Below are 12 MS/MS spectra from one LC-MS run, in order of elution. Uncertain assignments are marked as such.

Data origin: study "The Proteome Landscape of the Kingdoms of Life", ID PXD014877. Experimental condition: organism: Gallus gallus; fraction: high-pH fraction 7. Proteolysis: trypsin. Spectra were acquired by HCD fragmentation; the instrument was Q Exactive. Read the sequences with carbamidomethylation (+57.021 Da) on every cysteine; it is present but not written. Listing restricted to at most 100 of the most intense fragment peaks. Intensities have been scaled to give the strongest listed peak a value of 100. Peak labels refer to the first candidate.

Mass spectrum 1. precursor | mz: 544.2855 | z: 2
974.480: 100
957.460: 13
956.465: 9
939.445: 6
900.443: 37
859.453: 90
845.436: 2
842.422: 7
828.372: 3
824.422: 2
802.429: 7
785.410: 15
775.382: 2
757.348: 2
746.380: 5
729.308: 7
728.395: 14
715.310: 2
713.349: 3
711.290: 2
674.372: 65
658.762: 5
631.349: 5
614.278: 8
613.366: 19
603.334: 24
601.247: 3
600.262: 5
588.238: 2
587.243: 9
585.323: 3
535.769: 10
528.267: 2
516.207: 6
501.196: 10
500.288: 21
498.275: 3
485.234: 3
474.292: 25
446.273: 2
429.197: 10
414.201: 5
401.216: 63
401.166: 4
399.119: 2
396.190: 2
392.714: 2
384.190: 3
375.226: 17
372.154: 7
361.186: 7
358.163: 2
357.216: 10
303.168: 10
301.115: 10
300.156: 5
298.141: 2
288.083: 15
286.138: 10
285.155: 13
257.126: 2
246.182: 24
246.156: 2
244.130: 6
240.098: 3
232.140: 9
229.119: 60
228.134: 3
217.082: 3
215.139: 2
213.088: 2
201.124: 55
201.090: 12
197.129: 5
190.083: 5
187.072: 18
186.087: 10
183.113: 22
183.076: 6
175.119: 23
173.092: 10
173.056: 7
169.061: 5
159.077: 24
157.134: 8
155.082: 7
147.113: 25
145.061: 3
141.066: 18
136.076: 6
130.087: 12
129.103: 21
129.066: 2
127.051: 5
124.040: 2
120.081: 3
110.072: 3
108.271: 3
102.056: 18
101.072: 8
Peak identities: y1 147.113, y2 246.182, y3 375.226, y4 474.292, y5 603.334, y6 674.372, y7 802.429, y8 859.453, y9 974.480, b2 229.119, b3 286.138, b4 414.201, b5 485.234, b6 614.278, b7 713.349, y1-H2O 129.103, y1-NH3 130.087, y3-H2O 357.216, y5-H2O 585.323, y7-NH3 785.410, y7-H2O++ 392.714, y8-NH3 842.422, y9-H2O 956.465, y9-NH3 957.460, b4-H2O 396.190, a2 201.124, prec-NH3++ 535.769, internal DG-CO 145.061, internal DG 173.056, internal GQ 186.087, internal GQA 257.126, internal AEV 300.156, internal DGQ 301.115, internal EVE 358.163, internal DGQA 372.154, internal AEVE 429.197, Imm-Q 101.072, Imm-E 102.056
Candidate: IDGQAEVEVK (prob. 90%)
Share of listed intensity explained: 58%
Backbone bonds with an ion: 9 of 9

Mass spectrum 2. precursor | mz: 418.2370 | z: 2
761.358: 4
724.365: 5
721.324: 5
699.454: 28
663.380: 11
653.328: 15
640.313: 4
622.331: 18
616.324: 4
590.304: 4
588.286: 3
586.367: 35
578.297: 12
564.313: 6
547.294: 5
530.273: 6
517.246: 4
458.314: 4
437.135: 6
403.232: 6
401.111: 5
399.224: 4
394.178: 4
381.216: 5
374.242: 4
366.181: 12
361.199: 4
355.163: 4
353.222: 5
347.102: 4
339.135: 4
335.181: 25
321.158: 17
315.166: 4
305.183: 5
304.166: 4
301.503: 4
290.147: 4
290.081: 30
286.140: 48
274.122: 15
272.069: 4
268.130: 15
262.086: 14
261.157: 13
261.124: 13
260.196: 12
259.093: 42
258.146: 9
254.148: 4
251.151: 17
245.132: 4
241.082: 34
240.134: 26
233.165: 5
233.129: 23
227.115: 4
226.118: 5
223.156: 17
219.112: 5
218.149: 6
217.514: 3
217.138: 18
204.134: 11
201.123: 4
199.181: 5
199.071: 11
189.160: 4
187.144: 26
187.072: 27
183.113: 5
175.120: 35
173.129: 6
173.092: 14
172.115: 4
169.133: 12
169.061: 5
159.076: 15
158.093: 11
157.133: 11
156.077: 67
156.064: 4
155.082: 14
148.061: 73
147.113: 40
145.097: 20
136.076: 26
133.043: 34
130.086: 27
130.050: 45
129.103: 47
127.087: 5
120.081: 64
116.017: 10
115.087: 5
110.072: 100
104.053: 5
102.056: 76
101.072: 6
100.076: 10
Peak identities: -
Candidate: no reliable match

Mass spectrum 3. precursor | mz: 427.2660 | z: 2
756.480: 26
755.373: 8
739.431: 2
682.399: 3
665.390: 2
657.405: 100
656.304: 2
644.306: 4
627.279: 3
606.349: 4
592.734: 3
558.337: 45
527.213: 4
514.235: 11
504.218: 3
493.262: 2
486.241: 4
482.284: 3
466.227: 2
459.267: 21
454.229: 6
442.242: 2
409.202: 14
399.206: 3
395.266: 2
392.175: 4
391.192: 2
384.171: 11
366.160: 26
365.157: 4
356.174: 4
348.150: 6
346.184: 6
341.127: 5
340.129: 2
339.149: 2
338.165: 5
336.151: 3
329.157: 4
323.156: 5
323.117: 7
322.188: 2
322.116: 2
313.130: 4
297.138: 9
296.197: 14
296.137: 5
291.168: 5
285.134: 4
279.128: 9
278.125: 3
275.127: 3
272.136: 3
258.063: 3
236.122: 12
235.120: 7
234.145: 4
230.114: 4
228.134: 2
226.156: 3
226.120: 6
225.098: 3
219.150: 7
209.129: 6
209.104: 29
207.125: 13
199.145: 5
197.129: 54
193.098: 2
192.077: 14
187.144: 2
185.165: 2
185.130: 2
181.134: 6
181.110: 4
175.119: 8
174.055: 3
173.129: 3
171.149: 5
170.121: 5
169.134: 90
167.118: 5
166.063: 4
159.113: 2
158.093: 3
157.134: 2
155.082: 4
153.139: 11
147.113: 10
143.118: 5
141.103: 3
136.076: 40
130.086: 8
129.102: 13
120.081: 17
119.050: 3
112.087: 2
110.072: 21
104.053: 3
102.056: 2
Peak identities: y1 175.119, y3 346.184, y4 459.267, y5 558.337, y6 657.405, y7 756.480, b2 197.129, b3 296.197, b4 395.266, y1-NH3 158.093, y3-NH3 329.157, y4-NH3 442.242, a2 169.134, internal VV-CO 171.149, internal VV 199.145, internal IN 228.134, Imm-R-NH3 112.087
Candidate: PVVVINGR (prob. 90%)
Share of listed intensity explained: 43%
Backbone bonds with an ion: 6 of 7

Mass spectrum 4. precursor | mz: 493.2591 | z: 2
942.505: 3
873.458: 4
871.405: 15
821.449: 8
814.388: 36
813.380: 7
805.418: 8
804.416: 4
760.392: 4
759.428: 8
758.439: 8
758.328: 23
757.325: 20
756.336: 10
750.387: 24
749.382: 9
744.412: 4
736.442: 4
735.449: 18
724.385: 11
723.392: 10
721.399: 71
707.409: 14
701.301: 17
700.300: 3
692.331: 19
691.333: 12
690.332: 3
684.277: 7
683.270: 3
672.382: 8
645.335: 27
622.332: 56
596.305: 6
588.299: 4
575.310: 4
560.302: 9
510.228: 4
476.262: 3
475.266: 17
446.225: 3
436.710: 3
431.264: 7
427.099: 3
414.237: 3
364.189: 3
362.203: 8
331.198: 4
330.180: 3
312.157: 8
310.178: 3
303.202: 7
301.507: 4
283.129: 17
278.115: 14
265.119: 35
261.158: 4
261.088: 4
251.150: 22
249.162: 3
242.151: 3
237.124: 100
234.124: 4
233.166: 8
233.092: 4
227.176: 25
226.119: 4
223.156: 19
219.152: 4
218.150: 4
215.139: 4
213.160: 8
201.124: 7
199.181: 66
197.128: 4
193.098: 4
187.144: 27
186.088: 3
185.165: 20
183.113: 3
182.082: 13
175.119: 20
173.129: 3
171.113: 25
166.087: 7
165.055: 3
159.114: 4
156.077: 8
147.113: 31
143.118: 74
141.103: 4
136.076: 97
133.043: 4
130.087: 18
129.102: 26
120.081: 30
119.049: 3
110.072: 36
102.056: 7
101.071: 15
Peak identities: y1 175.119, y4 475.266, y5 622.332, y6 721.399, b2 265.119, b3 364.189, y3-NH3 330.180, a2 237.124, Imm-Q 101.071, Imm-F 120.081, Imm-Y 136.076
Candidate: TYVFQTAR (prob. 40%); else another sequence or form (prob. 60%)

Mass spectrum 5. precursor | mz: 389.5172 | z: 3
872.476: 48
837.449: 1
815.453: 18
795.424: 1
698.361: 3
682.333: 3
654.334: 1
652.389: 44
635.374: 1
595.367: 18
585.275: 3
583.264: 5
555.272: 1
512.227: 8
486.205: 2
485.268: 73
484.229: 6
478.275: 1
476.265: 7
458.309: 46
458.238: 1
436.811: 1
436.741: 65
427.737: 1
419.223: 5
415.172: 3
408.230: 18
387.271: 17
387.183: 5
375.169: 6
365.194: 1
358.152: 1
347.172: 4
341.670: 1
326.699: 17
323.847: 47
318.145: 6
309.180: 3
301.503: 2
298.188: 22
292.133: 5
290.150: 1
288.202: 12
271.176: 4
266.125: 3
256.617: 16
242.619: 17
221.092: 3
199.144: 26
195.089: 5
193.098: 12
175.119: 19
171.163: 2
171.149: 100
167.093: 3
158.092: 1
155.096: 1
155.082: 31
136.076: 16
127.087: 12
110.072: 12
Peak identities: -
Candidate: unassigned

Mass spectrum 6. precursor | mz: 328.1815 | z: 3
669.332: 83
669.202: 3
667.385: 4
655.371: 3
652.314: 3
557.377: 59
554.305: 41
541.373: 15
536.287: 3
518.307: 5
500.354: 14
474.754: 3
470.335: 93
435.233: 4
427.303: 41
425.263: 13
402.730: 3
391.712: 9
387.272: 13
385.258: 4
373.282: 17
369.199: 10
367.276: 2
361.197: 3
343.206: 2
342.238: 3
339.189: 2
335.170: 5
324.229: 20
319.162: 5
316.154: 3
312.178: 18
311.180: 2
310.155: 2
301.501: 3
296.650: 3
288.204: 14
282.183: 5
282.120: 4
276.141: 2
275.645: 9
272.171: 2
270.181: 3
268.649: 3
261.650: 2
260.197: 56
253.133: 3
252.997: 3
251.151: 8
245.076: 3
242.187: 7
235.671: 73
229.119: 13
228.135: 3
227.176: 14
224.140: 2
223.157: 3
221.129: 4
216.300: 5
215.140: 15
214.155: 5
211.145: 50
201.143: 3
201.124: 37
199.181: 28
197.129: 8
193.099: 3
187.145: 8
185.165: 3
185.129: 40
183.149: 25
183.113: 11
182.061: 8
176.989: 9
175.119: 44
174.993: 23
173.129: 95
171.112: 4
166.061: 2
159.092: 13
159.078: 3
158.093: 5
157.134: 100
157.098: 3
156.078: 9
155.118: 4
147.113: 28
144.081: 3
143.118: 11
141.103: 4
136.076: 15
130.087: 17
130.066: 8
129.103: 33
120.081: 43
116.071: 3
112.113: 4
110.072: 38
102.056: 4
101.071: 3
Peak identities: -
Candidate: no reliable match

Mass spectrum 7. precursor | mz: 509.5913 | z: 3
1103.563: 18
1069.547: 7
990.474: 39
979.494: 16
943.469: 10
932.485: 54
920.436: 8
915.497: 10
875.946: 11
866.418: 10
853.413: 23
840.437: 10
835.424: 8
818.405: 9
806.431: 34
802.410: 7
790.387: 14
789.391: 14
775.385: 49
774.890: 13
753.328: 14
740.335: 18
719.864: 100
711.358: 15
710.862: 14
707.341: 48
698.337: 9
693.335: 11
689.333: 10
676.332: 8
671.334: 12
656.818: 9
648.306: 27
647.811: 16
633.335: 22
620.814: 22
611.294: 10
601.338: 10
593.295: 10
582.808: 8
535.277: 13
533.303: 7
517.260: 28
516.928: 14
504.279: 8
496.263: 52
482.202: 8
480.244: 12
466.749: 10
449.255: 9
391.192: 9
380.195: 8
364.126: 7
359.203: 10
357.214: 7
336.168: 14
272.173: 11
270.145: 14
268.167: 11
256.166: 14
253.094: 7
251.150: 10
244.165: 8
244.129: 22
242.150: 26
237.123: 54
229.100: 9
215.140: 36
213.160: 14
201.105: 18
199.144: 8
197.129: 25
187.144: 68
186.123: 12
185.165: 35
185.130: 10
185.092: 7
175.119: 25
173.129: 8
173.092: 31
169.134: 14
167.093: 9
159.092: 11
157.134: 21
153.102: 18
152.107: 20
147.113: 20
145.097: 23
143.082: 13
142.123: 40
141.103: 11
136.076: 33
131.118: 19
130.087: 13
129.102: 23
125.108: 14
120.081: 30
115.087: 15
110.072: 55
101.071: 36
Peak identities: -
Candidate: unidentified

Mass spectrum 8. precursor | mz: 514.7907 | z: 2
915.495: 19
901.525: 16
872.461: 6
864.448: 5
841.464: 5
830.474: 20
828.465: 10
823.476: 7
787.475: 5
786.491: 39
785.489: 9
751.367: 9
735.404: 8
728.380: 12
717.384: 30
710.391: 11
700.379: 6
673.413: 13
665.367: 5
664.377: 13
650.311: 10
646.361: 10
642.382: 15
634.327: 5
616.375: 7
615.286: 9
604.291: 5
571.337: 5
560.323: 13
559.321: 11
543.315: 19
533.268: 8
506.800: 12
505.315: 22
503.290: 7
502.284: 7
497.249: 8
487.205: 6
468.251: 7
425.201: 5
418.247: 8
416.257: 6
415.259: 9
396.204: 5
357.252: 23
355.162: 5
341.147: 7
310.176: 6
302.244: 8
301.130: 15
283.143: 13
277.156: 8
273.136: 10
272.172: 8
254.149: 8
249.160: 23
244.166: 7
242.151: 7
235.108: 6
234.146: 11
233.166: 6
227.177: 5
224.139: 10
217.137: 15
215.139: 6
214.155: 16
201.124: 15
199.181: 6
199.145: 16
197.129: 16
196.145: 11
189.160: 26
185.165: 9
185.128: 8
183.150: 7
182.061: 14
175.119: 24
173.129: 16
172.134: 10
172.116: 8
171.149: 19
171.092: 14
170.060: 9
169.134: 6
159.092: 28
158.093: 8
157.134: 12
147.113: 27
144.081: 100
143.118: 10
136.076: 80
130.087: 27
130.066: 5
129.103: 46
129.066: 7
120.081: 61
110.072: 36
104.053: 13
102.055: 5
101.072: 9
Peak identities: y1 147.113, y3 357.252, y5 543.315, y6 642.382, y7 828.465, y8 915.495, b2 201.124, y1-H2O 129.103, y1-NH3 130.087, a2 173.129, Imm-E 102.055, Imm-W 159.092
Candidate: ISWVGEPIK (prob. 90%)
Share of listed intensity explained: 18%
Backbone bonds with an ion: 6 of 8

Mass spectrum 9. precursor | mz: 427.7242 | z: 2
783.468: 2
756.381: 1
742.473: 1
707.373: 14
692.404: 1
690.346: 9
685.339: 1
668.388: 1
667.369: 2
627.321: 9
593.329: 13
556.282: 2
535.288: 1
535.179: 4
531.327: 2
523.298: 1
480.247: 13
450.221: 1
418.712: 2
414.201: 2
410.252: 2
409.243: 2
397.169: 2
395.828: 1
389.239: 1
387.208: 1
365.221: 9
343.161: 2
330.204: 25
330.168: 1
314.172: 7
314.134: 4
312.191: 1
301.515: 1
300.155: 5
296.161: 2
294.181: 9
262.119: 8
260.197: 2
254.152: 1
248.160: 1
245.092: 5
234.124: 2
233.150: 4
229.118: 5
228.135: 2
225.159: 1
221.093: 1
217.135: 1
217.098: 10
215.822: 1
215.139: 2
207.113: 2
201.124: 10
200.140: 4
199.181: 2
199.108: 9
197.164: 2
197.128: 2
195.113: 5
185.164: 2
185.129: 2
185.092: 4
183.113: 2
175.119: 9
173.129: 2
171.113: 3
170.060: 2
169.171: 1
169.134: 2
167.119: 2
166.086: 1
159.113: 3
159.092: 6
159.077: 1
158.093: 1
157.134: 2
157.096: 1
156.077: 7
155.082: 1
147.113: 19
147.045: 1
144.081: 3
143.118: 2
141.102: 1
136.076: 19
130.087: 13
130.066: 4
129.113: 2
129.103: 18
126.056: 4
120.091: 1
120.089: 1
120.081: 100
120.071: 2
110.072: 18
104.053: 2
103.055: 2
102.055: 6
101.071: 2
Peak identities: y1 147.113, y2 294.181, y3 365.221, y4 480.247, y5 593.329, y6 707.373, b2 262.119, y1-H2O 129.103, y1-NH3 130.087, y6-NH3 690.346, b2-NH3 245.092, a2 234.124, internal NL-CO 200.140, internal LD-CO 201.124, internal NL 228.135, internal LD 229.118, internal LDA 300.155, internal NLD 343.161, internal NLDA 414.201, Imm-F 120.081
Candidate: FNLDAFK (prob. 85%); else FNIDAFK (prob. 15%)
Share of listed intensity explained: 51%
Backbone bonds with an ion: 6 of 6

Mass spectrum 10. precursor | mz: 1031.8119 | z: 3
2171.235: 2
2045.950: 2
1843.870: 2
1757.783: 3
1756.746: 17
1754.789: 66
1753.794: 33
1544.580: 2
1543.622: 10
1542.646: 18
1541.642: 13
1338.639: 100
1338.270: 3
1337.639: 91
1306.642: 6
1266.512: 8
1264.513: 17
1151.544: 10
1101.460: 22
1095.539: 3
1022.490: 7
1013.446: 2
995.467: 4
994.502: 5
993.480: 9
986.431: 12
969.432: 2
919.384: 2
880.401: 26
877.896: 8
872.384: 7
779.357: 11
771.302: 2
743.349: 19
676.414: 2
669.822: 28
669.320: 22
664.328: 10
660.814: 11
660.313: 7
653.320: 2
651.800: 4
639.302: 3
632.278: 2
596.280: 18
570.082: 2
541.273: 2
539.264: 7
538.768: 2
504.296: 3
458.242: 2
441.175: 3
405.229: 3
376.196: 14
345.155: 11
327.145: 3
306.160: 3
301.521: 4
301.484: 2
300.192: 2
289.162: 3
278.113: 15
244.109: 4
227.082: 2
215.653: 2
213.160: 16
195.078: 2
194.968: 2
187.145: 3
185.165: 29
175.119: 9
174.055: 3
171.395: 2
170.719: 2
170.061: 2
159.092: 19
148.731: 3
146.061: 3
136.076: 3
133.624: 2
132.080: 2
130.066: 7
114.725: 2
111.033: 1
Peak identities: -
Candidate: no peptide assigned

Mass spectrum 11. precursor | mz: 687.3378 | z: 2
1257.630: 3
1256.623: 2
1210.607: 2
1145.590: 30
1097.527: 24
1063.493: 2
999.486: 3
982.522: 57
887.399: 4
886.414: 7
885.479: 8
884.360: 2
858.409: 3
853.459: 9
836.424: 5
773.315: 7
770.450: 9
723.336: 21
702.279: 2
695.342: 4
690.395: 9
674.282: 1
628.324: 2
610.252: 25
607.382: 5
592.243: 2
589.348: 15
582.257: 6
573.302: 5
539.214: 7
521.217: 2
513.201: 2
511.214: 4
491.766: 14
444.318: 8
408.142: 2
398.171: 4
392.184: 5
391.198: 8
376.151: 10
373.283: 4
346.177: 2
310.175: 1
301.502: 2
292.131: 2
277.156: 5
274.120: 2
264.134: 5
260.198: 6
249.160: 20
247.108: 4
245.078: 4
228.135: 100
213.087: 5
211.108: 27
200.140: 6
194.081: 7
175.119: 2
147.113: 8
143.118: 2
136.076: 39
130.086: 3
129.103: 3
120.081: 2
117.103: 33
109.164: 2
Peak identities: y1 175.119, y5 589.348, y6 690.395, y7 853.459, y9 1097.527, y10 1210.607, b2 277.156, b3 392.184, y7-NH3 836.424, a2 249.160, internal DEY 408.142, Imm-F 120.081, Imm-Y 136.076
Candidate: YLDEYTPGIFR (prob. 85%); else another sequence or form (prob. 15%)
Share of listed intensity explained: 22%
Backbone bonds with an ion: 7 of 10
Taxon: Gallus gallus
Further peaks fit a co-eluting peptide: VQYPDYYAIIK (2+, m/z 686.86): y1 147.113, b2 228.135, y2 260.198, y3 373.283, b3 391.198, y4 444.318, y5 607.382, y6 770.450, y7 885.479, y8 982.522, y9 1145.590

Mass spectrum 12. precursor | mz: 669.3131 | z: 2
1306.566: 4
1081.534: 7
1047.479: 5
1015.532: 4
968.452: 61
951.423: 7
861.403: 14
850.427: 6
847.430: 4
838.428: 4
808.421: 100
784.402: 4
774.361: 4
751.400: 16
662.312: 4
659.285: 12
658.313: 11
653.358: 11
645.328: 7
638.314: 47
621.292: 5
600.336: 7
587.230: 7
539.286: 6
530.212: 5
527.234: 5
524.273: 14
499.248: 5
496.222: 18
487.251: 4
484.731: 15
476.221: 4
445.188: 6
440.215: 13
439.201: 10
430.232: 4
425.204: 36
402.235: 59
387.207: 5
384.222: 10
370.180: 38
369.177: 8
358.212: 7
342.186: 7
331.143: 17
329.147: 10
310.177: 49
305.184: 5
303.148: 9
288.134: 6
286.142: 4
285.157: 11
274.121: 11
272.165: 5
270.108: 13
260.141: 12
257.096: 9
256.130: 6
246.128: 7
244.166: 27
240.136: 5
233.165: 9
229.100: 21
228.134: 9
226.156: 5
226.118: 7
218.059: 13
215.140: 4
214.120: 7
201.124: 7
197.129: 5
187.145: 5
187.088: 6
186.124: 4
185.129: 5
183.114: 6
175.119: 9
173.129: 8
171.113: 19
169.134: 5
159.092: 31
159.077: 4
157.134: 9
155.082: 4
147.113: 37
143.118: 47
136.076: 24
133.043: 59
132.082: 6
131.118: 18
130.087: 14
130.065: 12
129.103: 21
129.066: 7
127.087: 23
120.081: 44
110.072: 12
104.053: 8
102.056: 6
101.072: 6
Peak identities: -
Candidate: unassigned